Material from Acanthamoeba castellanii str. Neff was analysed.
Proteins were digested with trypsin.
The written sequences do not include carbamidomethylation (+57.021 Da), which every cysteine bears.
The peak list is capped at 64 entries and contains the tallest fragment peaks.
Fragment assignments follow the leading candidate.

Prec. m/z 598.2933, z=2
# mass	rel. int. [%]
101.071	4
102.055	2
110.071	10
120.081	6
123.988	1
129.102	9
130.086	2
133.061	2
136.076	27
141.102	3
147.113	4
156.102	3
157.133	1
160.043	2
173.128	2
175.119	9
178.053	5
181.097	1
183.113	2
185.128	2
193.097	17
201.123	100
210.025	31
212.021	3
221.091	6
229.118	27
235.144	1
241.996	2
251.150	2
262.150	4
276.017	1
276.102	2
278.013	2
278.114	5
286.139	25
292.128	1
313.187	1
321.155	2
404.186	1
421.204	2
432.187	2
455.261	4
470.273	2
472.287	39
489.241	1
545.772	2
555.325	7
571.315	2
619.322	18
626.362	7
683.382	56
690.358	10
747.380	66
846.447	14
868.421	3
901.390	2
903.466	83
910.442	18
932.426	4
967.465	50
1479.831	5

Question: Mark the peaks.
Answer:
  201.12 a2
  903.47 y9-CH4SO
  747.38 y7
  683.38 y7-CH4SO
  967.47 y9
  472.29 y4
  229.12 b2
  136.08 immonium Y
  286.14 b3
  619.32 y5
  910.44 y8
  193.10 GY-CO internal
  846.45 y8-CH4SO
  690.36 y6
  175.12 y1
  626.36 y6-CH4SO
  555.33 y5-CH4SO
  221.09 GY internal
  278.11 GYG internal
  455.26 y4-NH3
  262.15 y2
  276.10 GAM[+15.9949] internal
  292.13 YGA internal

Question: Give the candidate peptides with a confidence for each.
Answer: DIGYGAM[+15.9949]PLSR
Match confidence: 99%

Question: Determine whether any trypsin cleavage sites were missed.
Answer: There are none.